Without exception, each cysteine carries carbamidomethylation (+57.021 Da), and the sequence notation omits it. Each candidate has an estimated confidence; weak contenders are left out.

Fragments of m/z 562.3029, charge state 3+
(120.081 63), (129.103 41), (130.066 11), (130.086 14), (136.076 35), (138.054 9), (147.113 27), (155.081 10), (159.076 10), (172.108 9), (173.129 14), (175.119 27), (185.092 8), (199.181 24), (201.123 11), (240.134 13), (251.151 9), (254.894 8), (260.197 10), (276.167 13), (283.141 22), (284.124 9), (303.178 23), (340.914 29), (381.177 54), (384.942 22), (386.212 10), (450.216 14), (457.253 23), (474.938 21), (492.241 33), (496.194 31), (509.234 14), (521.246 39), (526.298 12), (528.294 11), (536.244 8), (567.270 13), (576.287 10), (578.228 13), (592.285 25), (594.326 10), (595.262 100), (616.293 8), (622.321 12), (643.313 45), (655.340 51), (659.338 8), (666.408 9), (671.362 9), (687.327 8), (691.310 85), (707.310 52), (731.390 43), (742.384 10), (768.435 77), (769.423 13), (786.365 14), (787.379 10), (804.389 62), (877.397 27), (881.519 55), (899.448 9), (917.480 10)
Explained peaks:
- y1, 147.113
- y2, 260.197
- y4, 526.298
- y5, 655.340
- y6, 768.435
- y7, 881.519
- b5, 578.228
- b6, 691.310
- b7, 804.389
- b8, 917.480
- y1-18, 129.103
- y1-17, 130.086
- b7-17, 787.379
- int(LEEH), 509.234
Proposed peptide: CKSSN(+0.98)LIILEEHLK [fairly high]
Chemical formula: C73H125N19O24S; Error: +0.2 ppm; Cleavages seen: 8 of 13; Protein: Complement factor H (CFH, P08603); Protein's organism: Homo sapiens; Neutral mass: 1683.887 Da; Order taken from the database: C1-N5, E11-H12

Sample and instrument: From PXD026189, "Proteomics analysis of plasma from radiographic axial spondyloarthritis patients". Sample from Homo sapiens. Sample conditions: material: depleted plasma; treatment: adalimumab; clinical group: axial spondyloarthritis, non-responder. The proteins had been digested by trypsin. Mass spectrometer used: Q Exactive HF.